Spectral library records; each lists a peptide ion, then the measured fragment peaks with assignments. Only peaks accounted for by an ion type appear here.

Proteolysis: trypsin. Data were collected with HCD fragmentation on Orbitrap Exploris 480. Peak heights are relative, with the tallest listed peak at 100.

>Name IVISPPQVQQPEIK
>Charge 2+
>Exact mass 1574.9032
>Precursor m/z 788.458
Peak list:
x=129.102, height=6, ion=y1-H2O+; x=147.112, height=6, ion=y1+; x=157.097, height=5, ion=int. SP-CO; x=173.128, height=3, ion=int. IS-CO; x=185.092, height=4, ion=int. SP
x=185.164, height=25, ion=a2+; x=201.123, height=10, ion=int. IS; x=213.159, height=40, ion=b2+; x=260.196, height=5, ion=y2+; x=300.191, height=4, ion=int. VIS
x=326.243, height=9, ion=b3+; x=395.265, height=2, ion=b4-H2O+; x=413.275, height=7, ion=b4+; x=486.291, height=10, ion=y4+; x=533.797, height=10, ion=y9++
x=582.323, height=100, ion=y10++; x=625.839, height=10, ion=y11++; x=678.356, height=6, ion=int. PPQVQQ; x=742.410, height=5, ion=y6+; x=841.480, height=4, ion=y7+
x=969.538, height=3, ion=y8+; x=1066.587, height=23, ion=y9+; x=1163.640, height=53, ion=y10+; x=1250.673, height=24, ion=y11+; x=1363.761, height=11, ion=y12+
Match confidence: 99%

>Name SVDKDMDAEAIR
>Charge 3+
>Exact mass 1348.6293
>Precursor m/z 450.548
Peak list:
x=102.055, height=19, ion=imm(E); x=104.053, height=40, ion=imm(M); x=159.113, height=100, ion=a2+; x=175.119, height=30, ion=y1+; x=187.107, height=16, ion=b2+
x=359.240, height=34, ion=y3+; x=488.282, height=26, ion=y4+; x=559.321, height=21, ion=y5+; x=582.270, height=24, ion=y10++; x=674.349, height=17, ion=y6+
x=920.412, height=25, ion=y8+
Match confidence: 99%